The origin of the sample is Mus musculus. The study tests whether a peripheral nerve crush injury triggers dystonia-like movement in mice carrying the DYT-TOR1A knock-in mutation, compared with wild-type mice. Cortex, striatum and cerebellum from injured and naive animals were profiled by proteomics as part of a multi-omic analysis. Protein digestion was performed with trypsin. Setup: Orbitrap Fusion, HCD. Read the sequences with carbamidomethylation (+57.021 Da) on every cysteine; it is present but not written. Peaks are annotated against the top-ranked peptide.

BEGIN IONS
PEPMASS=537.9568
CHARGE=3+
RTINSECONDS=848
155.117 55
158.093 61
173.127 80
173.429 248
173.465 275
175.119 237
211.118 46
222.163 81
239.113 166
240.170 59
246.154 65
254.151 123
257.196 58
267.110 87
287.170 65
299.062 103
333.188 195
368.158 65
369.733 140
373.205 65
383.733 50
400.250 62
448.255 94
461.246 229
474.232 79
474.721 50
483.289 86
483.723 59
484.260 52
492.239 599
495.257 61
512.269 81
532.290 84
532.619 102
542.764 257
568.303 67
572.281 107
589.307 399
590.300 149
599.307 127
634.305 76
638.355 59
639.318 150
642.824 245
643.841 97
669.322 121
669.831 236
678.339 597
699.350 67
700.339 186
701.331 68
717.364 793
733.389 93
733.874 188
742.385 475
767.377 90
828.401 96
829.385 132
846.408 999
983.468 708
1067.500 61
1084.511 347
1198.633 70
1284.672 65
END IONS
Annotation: y_1 = 175.119; y_2 = 246.154; y_3 = 333.188; y_4 = 461.246; y_5 = 589.307; y_6 = 717.364; y_7 = 846.408; y_8 = 983.468; y_8^2+ = 492.239; y_9 = 1084.511; y_9^2+ = 542.764; y_10^2+ = 599.307; y_11^2+ = 642.824; y_12^2+ = 678.339; y_13^2+ = 742.385; y_13^3+ = 495.257; b_2 = 257.196; b_7^2+ = 383.733; b_8^2+ = 448.255; y_1-17 = 158.093; y_5-17 = 572.281; y_6-18 = 699.350; y_6-17 = 700.339; y_7-18 = 828.401; y_7-17 = 829.385; y_8-17^2+ = 483.723; y_9-17 = 1067.500; y_10-18^2+ = 590.300; y_11-17^2+ = 634.305; y_12-18^2+ = 669.322; y_12-17^2+ = 669.831; y_13-18^2+ = 733.389; y_13-17^2+ = 733.874; b_2-17 = 240.170; precursor-17^3+ = 532.290; internal-TH-28 = 211.118; internal-TH = 239.113; internal-HE = 267.110; internal-KAS = 287.170; internal-THE = 368.158; precursor-17^3+ M+1 = 532.619
Candidate: KKASLTHEQQQSAR - confident, 99%
PTMs: none; Precursor error: -0.2 ppm; Intensity explained: 80%; Cleavages seen: 13 of 13; Taxon: Mus musculus; Observed mass: 1610.849 Da; Residues whose order the peaks leave open: none